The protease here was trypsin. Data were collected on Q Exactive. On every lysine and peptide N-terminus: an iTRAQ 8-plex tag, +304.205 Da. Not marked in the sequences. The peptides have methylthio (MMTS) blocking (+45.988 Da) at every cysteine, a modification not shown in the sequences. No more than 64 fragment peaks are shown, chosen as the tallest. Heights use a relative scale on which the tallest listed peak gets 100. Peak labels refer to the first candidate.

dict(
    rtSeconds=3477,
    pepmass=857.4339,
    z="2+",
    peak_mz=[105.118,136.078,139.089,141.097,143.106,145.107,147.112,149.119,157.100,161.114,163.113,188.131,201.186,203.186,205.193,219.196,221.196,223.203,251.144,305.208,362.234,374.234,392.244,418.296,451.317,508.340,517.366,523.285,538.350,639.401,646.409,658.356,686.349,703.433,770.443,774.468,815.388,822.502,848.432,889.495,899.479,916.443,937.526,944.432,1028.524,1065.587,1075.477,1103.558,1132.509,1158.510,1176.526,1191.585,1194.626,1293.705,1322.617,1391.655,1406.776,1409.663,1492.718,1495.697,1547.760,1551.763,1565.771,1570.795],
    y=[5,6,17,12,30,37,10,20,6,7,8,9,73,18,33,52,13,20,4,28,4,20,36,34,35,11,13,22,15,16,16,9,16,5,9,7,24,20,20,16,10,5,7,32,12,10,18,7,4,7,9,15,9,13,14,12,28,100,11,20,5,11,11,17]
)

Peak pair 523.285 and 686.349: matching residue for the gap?
The gap is 163.064, which matches tyrosine (Y), residue mass 163.063.

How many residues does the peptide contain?
9 amino acid residues.

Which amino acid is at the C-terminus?
Lysine (K)

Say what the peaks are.
y1+ = 451.317, y2+ = 538.350, y3+ = 639.401, y4+ = 770.443, y5+ = 899.479, y6+ = 1028.524, y7+ = 1191.585, y8+ = 1322.617, b1+ = 392.244, b2+ = 523.285, b3+ = 686.349, b4+ = 815.388, b5+ = 944.432, b6+ = 1075.477, b7+ = 1176.526, b7-H2O+ = 1158.510, a3+ = 658.356, a5+ = 916.443, p-H2O++ = 848.432, Y immonium = 136.078

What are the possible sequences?
SMYEEMTSK
ID confidence: 99%
Also possible: -